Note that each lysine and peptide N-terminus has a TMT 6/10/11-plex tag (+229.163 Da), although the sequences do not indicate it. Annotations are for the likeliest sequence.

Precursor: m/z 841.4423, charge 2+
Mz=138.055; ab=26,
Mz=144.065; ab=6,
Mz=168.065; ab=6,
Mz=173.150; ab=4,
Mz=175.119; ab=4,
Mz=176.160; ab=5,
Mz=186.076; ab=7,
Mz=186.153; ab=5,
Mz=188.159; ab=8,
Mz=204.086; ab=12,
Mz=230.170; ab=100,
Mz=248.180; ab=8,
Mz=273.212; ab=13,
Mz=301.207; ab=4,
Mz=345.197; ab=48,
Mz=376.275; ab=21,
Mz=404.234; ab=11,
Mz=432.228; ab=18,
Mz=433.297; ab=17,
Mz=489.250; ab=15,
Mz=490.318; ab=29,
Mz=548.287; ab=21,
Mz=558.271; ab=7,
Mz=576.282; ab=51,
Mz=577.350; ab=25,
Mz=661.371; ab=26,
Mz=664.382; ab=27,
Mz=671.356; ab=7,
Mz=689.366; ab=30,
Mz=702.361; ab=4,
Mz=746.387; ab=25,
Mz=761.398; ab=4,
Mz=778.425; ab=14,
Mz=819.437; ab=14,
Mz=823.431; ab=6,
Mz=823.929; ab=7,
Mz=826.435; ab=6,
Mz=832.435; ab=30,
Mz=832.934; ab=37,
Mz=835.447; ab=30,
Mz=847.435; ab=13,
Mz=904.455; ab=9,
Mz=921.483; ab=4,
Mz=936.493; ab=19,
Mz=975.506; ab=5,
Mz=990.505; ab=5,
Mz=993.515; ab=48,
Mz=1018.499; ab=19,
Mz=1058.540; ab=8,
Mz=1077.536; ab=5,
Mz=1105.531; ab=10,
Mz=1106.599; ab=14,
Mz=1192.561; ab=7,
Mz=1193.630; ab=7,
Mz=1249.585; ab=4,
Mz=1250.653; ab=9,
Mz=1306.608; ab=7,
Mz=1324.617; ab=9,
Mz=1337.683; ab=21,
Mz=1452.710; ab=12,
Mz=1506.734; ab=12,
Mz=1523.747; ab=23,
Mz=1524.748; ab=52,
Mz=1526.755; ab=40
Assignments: [(376.275, "y1 +K"), (433.297, "y2 +G"), (490.318, "y3 +G"), (577.350, "y4 +S"), (664.382, "y5 +S"), (778.425, "y6 +N"), (835.447, "y7 +G"), (936.493, "y8 +T"), (993.515, "y9 +G"), (1106.599, "y10 +L"), (1193.630, "y11 +S"), (1250.653, "y12 +G"), (1337.683, "y13 +S"), (345.197, "b1 +D"), (432.228, "b2 +S"), (489.250, "b3 +G"), (576.282, "b4 +S"), (689.366, "b5 +L"), (746.387, "b6 +G"), (847.435, "b7 +T"), (904.455, "b8 +G"), (1018.499, "b9 +N"), (1105.531, "b10 +S"), (1192.561, "b11 +S"), (1249.585, "b12 +G"), (1306.608, "b13 +G"), (761.398, "y6-NH3"), (975.506, "y9-H2O"), (558.271, "b4-H2O"), (671.356, "b5-H2O"), (404.234, "a2"), (548.287, "a4"), (661.371, "a5"), (819.437, "a7"), (990.505, "a9"), (1077.536, "a10"), (832.435, "p-H2O++"), (832.934, "p-NH3++"), (230.170, "cleaved tag")]
Proposed peptide: DSGSLGTGNSSGGK
Est. probability: 0.99
Mods: only the fixed ones
Elemental formula: C62[13C]8H118N18[15N]2O27
Monoisotopic mass: 1680.8684 Da
Precursor error: +1.0 ppm
Intensity explained: 74%
Cleavages seen: 13 of 13
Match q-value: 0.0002
Stretches of unproven order: none

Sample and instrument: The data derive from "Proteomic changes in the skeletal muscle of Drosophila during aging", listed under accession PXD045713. Sample species: Drosophila melanogaster. Sample conditions: run type: fraction series; strain: w1118; material: thorax (skeletal muscle), male; mixed conditions: age 1 week and 8 weeks; fraction: 9. Peptides were produced with trypsin as the protease. The instrument was Orbitrap Fusion, and the fragmentation method was HCD.